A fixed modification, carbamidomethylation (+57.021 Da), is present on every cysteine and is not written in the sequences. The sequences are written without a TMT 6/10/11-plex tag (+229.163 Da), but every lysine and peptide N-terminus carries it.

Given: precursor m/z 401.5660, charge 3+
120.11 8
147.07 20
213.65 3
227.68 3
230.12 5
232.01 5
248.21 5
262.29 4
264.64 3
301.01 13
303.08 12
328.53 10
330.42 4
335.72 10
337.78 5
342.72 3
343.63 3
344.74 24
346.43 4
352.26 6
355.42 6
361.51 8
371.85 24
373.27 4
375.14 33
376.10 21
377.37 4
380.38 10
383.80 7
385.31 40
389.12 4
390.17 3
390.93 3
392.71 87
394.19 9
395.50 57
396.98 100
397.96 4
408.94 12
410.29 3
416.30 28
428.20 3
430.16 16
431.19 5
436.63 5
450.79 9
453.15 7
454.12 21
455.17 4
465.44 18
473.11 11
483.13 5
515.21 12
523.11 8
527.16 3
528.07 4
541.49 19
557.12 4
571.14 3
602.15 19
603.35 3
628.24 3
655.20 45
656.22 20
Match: SHFSVIGAR
Posterior probability: 95%
Modifications: only the fixed ones
Theoretical neutral mass: 1201.6770 Da
Mass error: -0.7 ppm
Explained intensity: 32%
Backbone bonds with an ion: 5 of 8
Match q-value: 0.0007
Source protein: Cyclin-G-associated kinase (Gak, Q99KY4)
Position in protein: 1146-1154
Precursor neutral mass: 1201.676 Da
Marked peaks:
  303.08 y3
  335.72 b4-H2O²⁺
  344.74 b4²⁺
  375.14 y7²⁺
  385.31 b5-H2O²⁺
  394.19 b5²⁺
  395.50 prec-H2O³⁺
  416.30 y4
  450.79 b6²⁺
  454.12 b2
  455.17 b2+i
  515.21 y5
  602.15 y6

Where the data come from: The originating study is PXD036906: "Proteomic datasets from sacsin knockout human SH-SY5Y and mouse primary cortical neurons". Sample source (organism): Mus musculus. Proteolysis was carried out with trypsin. Fragmentation | CID. Low-resolution MS/MS; allow 0.5 m/z on fragment masses.